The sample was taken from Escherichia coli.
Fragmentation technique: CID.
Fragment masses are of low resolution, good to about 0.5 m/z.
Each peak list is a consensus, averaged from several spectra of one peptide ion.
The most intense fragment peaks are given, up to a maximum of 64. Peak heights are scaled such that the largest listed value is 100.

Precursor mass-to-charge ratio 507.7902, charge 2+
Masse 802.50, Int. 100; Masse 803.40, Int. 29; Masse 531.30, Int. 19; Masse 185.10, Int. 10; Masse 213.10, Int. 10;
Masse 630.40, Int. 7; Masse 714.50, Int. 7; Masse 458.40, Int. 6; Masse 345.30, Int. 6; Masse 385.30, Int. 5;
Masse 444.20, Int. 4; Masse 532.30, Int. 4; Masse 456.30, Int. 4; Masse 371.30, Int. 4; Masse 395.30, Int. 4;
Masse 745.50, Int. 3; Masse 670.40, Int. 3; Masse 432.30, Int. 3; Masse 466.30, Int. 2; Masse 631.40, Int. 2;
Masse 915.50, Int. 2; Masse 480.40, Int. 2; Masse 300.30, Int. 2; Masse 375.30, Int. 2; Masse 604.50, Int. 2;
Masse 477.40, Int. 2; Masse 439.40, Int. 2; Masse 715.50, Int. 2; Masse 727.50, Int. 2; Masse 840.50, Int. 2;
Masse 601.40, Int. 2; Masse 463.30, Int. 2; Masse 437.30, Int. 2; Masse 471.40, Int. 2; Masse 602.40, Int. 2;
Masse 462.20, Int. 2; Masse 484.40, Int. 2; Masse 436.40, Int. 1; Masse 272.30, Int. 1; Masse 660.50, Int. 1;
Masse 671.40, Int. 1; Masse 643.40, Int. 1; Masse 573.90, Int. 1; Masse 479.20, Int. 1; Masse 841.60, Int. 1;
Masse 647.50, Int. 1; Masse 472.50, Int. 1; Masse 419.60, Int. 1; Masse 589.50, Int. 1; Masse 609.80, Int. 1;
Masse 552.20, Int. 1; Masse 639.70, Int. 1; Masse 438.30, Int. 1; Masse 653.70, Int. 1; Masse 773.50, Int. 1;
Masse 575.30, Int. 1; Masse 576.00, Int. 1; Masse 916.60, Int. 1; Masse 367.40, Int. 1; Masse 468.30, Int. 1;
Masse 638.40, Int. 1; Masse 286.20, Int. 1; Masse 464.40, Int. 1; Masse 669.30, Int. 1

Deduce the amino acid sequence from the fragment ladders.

For the precursor at m/z 507.7902 in charge state 2+, the neutral mass is 1013.566 Da.

y ladder from the C-terminus, baseline water + proton = 19.018:
y 345.30: +326.28 = a gap consistent with Y + Y
y 531.30: +186.00 = W
y 630.40: +99.10 = V
y 745.50: +115.10 = D
y 802.50: +57.00 = G
y 915.50: +113.00 = L/I
What remains between the final y ion and the whole peptide (MH+)? 99.07 = V

b series (read from the N-terminus; start 1.007, a proton):
b2 213.10: +212.09 = a gap that fits D + P, or L/I + V (order open)
b4 385.30: +172.20 = a gap that fits A + T, or D + G (order open)
b6 670.40: +285.10 = a gap that fits E + R, or V + W (order open)
Interval from the last b ion to the full peptide (MH+ less H2O): 326.16 = a gap consistent with Y + Y

Putting the steps together: VLGDVW(326.28 Da). This is not a full sequence. Leu and Ile weigh the same, so both are written L.

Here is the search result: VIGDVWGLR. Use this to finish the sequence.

Gap 326.28 -> GLR (326.207)
Calculated mass 1013.566 Da; observed 1013.566 Da.

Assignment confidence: 99%
Fragment assignments: y7 = 802.50, y7 isotope = 803.40, y4 = 531.30, a2 = 185.10, b2 = 213.10, y5 = 630.40, y8^2+ = 458.40, y3 = 345.30, b4 = 385.30, y4 isotope = 532.30, a5 = 456.30, y6 = 745.50, b6 = 670.40, b5-H2O = 466.30, y5 isotope = 631.40, y8 = 915.50, b6 isotope = 671.40, y8 isotope = 916.60